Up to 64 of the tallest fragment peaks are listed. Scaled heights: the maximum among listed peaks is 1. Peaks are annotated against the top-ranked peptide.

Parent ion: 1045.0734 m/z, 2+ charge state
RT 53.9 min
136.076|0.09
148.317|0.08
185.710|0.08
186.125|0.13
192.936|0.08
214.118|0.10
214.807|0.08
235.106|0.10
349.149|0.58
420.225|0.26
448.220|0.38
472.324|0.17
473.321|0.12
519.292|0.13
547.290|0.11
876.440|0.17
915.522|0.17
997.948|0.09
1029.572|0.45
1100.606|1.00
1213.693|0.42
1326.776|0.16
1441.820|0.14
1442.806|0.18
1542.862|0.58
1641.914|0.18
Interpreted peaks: 472.32 (y4); 915.52 (y8); 1029.57 (y9 +N); 1100.61 (y10 +A); 1213.69 (y11 +I); 1326.78 (y12 +L); 1441.82 (y13 +D); 1542.86 (y14 +T); 1641.91 (y15 +V); 235.11 (b2 +YA); 349.15 (b3 +N); 448.22 (b4 +V); 547.29 (b5 +V); 876.44 (b8 +TDL); 420.23 (a4); 519.29 (a5); 186.13 (internal NV-CO); 214.12 (internal NV); 136.08 (imm. Y)
Putative peptide: YANVVTDLIANTNIDAILR
Estimated confidence: 0.99
Mods: none
Precursor mass error: +5.1 ppm
Share of listed intensity explained: 88%
Cleavages seen: 11 of 18

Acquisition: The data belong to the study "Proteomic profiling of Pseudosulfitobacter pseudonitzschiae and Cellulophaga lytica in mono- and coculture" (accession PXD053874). Species in the dataset: Cellulophaga lytica and Pseudosulfitobacter pseudonitzschiae. Experimental condition: material: cells from agar colonies; medium: RMAR agar (1.2% agar). The digesting enzyme was trypsin. Setup: Orbitrap Exploris 480, HCD.